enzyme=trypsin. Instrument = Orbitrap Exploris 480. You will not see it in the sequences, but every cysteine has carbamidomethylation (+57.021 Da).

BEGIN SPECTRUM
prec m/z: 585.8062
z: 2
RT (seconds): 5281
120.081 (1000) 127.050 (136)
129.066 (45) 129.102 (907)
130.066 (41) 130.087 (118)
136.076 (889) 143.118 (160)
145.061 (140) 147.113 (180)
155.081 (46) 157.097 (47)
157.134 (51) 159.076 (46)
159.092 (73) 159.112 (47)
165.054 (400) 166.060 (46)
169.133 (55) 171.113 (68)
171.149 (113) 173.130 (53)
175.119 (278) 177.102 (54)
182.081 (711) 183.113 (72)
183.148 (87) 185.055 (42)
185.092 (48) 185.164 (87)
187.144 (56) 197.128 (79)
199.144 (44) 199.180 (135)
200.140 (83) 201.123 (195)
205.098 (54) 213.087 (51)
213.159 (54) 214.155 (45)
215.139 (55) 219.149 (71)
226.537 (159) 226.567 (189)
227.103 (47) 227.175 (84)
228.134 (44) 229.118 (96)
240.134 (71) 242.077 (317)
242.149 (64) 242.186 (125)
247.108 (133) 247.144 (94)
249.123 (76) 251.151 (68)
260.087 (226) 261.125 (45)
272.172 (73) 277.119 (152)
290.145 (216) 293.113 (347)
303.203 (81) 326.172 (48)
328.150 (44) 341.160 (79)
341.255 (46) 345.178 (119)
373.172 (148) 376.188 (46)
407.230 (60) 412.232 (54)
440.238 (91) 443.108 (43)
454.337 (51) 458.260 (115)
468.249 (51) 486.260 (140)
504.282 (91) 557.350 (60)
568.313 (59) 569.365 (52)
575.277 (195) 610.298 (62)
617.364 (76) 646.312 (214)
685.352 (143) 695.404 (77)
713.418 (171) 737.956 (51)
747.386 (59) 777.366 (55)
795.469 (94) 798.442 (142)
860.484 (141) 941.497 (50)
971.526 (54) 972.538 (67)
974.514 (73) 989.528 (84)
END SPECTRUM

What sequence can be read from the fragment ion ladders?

In neutral form, the 2+ precursor at m/z 585.8062 has a mass of 1169.598 Da.

We read the y series from the C-terminus, starting from water plus a proton (19.018):
y1 182.081: +163.063 = Y
y? 685.352: +503.271 = a stretch that the mass alone does not identify
y? 798.442: +113.090 = L/I
MH+ exceeds the last y ion by 372.16, corresponding to tentatively W + W

b ladder as read from the N-terminus, with a proton (1.007) as the base:
b2 145.061: +144.054 = maybe G + S; order not shown
b3 260.087: +115.026 = D
b4 373.172: +113.085 = L/I
b5 486.260: +113.088 = L/I
b7 713.418: +227.158 = maybe A + R, or K + V; order not shown
b8 860.484: +147.066 = F
b9 989.528: +129.044 = E
What remains between the final b ion and the whole peptide (MH+, less water)? 163.07 = Y

Reading, N- to C-terminus: [gap 144.054]DLL[gap 227.158]FEY (unresolved stretches are given as masses). L = Leu or Ile.

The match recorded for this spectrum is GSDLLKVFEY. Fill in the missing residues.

The gap of 144.054 is GS, calculated 144.053.
The gap of 227.158 is KV, calculated 227.163.
Total: 1169.597 Da calculated, 1169.598 Da from the precursor.

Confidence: firm, 99%
Interpreted peaks: 182.081 y1, 685.352 y5, 798.442 y6, 145.061 b2, 260.087 b3, 373.172 b4, 486.260 b5, 713.418 b7, 860.484 b8, 989.528 b9, 293.113 y2-H2O, 127.050 b2-H2O, 242.077 b3-H2O, 468.249 b5-H2O, 695.404 b7-H2O, 971.526 b9-H2O, 345.178 a4, 458.260 a5, 341.255 int. LKV, 376.188 int. VFE, 454.337 int. LLKV, 504.282 int. KVFE, 120.081 imm F, 136.076 imm Y